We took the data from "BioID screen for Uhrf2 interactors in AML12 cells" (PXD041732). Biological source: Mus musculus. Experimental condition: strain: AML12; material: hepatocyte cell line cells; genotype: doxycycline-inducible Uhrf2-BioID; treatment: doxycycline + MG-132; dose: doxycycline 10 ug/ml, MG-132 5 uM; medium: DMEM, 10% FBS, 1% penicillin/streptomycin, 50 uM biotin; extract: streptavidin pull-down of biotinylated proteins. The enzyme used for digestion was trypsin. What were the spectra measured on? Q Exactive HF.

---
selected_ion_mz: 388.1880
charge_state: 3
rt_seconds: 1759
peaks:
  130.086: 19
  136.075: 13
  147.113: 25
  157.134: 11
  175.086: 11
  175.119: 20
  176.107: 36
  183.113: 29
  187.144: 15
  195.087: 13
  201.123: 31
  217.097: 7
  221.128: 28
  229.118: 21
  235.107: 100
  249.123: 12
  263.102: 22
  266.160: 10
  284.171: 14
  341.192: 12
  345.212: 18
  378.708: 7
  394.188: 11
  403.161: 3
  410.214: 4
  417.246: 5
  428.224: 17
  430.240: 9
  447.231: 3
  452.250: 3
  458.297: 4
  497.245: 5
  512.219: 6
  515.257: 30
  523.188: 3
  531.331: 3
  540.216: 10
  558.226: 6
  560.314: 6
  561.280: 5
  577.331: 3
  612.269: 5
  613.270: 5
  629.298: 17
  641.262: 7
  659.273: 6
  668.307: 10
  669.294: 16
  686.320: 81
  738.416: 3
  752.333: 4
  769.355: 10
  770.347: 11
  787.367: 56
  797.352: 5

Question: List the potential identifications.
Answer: LDFTGNSSGHK
Certainty: 99%

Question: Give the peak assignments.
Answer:
- y1, 147.113
- y2, 284.171
- y3, 341.192
- y4, 428.224
- y5, 515.257
- y6, 629.298
- y7, 686.320
- y8, 787.367
- y8(2+), 394.188
- b2, 229.118
- y1-17, 130.086
- y2-18, 266.160
- y4-18, 410.214
- y5-18, 497.245
- y5-18(2+), 249.123
- y6-17, 612.269
- y7-18, 668.307
- y7-17, 669.294
- y8-18, 769.355
- y8-17, 770.347
- a2, 201.123
- GH internal, 195.087
- DF-28 internal, 235.107
- DF internal, 263.102

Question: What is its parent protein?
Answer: Proliferation marker protein Ki-67 (Mki67, E9PVX6), residues 2010 to 2020.

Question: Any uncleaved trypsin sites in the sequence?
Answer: Missed sites: 0.